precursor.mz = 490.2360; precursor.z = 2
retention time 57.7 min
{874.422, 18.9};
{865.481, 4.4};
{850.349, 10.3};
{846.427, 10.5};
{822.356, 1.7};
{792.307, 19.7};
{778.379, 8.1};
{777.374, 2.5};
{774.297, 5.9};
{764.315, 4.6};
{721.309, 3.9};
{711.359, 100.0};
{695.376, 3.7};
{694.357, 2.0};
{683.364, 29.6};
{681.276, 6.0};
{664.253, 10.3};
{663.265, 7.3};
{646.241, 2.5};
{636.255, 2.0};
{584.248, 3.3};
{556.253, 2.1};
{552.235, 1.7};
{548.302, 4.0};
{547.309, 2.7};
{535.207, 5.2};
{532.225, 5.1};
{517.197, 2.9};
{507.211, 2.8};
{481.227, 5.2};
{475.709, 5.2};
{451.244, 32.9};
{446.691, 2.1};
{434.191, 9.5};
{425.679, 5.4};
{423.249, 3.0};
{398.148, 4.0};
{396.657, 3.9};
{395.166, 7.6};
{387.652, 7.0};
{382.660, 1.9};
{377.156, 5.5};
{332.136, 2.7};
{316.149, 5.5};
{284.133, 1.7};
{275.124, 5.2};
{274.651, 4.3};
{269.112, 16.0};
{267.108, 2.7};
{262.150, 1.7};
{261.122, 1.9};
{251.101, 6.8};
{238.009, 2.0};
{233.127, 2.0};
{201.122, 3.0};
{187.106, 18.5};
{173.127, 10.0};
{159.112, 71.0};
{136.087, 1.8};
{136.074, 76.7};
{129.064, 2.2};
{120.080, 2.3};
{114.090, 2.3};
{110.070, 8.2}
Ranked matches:
1) RFFPYYS [medium]
What each peak is:
{874.422, 18.9} b6+;
{865.481, 4.4} unassigned;
{850.349, 10.3} unassigned;
{846.427, 10.5} a6+;
{822.356, 1.7} unassigned;
{792.307, 19.7} unassigned;
{778.379, 8.1} unassigned;
{777.374, 2.5} unassigned;
{774.297, 5.9} unassigned;
{764.315, 4.6} unassigned;
{721.309, 3.9} unassigned;
{711.359, 100.0} b5+;
{695.376, 3.7} unassigned;
{694.357, 2.0} unassigned;
{683.364, 29.6} a5+;
{681.276, 6.0} unassigned;
{664.253, 10.3} unassigned;
{663.265, 7.3} unassigned;
{646.241, 2.5} unassigned;
{636.255, 2.0} unassigned;
{584.248, 3.3} unassigned;
{556.253, 2.1} unassigned;
{552.235, 1.7} unassigned;
{548.302, 4.0} b4+;
{547.309, 2.7} unassigned;
{535.207, 5.2} unassigned;
{532.225, 5.1} unassigned;
{517.197, 2.9} unassigned;
{507.211, 2.8} unassigned;
{481.227, 5.2} p-H2O++;
{475.709, 5.2} unassigned;
{451.244, 32.9} b3+;
{446.691, 2.1} unassigned;
{434.191, 9.5} unassigned;
{425.679, 5.4} unassigned;
{423.249, 3.0} a3+;
{398.148, 4.0} unassigned;
{396.657, 3.9} unassigned;
{395.166, 7.6} unassigned;
{387.652, 7.0} unassigned;
{382.660, 1.9} unassigned;
{377.156, 5.5} unassigned;
{332.136, 2.7} unassigned;
{316.149, 5.5} unassigned;
{284.133, 1.7} unassigned;
{275.124, 5.2} unassigned;
{274.651, 4.3} b4++;
{269.112, 16.0} y2+;
{267.108, 2.7} unassigned;
{262.150, 1.7} unassigned;
{261.122, 1.9} internal PY;
{251.101, 6.8} y2-H2O+;
{238.009, 2.0} unassigned;
{233.127, 2.0} internal PY-CO;
{201.122, 3.0} unassigned;
{187.106, 18.5} unassigned;
{173.127, 10.0} unassigned;
{159.112, 71.0} unassigned;
{136.087, 1.8} unassigned;
{136.074, 76.7} immonium Y;
{129.064, 2.2} unassigned;
{120.080, 2.3} immonium F;
{114.090, 2.3} unassigned;
{110.070, 8.2} unassigned

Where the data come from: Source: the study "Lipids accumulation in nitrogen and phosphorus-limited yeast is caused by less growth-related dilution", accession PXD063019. The study covers Yarrowia lipolytica and Rhodotorula toruloides. The sample: strain: IFO0880; material: cells; method: label-free data-dependent acquisition, Orbitrap Fusion Lumos. Protease used: trypsin. The method of fragmentation was HCD.